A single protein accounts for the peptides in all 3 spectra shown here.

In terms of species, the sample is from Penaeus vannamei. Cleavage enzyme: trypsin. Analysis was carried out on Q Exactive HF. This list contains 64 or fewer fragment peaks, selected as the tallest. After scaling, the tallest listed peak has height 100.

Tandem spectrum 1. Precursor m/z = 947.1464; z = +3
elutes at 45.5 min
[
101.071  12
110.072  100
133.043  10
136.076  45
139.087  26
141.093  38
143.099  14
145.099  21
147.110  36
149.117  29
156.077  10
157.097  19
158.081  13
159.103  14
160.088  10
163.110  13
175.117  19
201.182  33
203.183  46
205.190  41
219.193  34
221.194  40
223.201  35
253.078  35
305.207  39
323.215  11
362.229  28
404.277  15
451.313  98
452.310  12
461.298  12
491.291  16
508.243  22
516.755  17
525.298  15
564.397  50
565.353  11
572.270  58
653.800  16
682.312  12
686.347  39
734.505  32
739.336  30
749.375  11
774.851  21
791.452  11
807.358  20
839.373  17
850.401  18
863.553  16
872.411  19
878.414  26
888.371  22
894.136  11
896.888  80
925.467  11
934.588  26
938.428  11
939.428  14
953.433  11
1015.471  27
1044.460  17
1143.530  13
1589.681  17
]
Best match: [iTRAQ8plex]-WEEEHQYGNAEDIAEGIIK[iTRAQ8plex] (99%)
Marked peaks: {"451.313": "y1", "564.397": "y2", "734.505": "y4", "863.553": "y5", "934.588": "y6", "491.291": "b1", "749.375": "b3", "878.414": "b4", "1015.471": "b5", "508.243": "b5++", "1143.530": "b6", "572.270": "b6++", "653.800": "b7++", "682.312": "b8++", "739.336": "b9++", "774.851": "b10++", "839.373": "b11++", "896.888": "b12++", "953.433": "b13++", "888.371": "b12-NH3++", "1044.460": "b15-H2O++", "101.071": "immonium Q", "110.072": "immonium H", "136.076": "immonium Y"}

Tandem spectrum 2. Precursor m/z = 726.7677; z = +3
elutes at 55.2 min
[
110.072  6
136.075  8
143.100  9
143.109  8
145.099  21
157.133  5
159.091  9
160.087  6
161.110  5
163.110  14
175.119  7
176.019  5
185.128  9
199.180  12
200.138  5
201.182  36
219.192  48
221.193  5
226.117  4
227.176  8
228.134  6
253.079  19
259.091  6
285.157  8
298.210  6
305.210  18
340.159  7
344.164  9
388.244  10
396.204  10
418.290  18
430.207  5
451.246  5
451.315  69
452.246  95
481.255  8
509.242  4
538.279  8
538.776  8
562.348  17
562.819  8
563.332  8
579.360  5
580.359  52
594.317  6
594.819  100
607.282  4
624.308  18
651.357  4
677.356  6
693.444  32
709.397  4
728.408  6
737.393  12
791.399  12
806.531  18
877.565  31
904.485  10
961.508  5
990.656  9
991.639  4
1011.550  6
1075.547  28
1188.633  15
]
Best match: [iTRAQ8plex]-M[Oxidation]PQNLGNLIALIEK[iTRAQ8plex] (99%)
Marked peaks: {"451.315": "y1", "580.359": "y2", "693.444": "y3", "806.531": "y4", "877.565": "y5", "990.656": "y6", "452.246": "b1", "677.356": "b3", "791.399": "b4", "904.485": "b5", "961.508": "b6", "1075.547": "b7", "1188.633": "b8", "562.348": "y2-H2O", "563.332": "y2-NH3", "1011.550": "b7-CH4SO", "157.133": "int. IA-CO", "185.128": "int. IA", "199.180": "int. LI-CO", "200.138": "int. NL-CO", "226.117": "int. PQ", "227.176": "int. LI", "228.134": "int. NL", "285.157": "int. NLG", "298.210": "int. LIA", "340.159": "int. PQN", "624.308": "int. PQNLGN", "305.210": "tag ion"}

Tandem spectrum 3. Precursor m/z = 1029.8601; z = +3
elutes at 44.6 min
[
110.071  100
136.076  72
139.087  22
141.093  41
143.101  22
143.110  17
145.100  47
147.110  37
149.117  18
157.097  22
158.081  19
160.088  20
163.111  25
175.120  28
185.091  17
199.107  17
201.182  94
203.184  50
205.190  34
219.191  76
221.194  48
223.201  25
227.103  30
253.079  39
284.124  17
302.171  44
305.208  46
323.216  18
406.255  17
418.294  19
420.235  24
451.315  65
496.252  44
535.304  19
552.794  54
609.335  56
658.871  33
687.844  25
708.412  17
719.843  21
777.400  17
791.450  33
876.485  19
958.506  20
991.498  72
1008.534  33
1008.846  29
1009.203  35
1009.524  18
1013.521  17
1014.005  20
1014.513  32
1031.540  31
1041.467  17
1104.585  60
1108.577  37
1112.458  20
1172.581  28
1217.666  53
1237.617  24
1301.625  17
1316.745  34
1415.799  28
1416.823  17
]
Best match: [iTRAQ8plex]-TENQVDLLVVYAHEGGTTEM[Oxidation]EK[iTRAQ8plex] (99%)
Marked peaks: {"451.315": "y1", "1172.581": "y8", "1301.625": "y9", "719.843": "y10++", "406.255": "b1", "535.304": "b2", "777.400": "b4", "876.485": "b5", "991.498": "b6", "1104.585": "b7", "1217.666": "b8", "1316.745": "b9", "1415.799": "b10", "958.506": "b14++", "1108.577": "y8-CH4SO", "1237.617": "y9-CH4SO", "687.844": "y10-CH4SO++", "1008.534": "precursor-CH4SO+++", "110.071": "immonium H", "136.076": "immonium Y"}

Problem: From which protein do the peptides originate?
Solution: Uncharacterized protein (C7M84_022289, A0A3R7MS62).

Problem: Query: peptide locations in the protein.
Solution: MPQNLGNLIALIEK (40-53), WEEEHQYGNAEDIAEGIIK (54-72), TENQVDLLVVYAHEGGTTEMEK (407-428).

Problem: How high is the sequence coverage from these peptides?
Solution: They cover 12% of the protein, 55 of its 462 residues.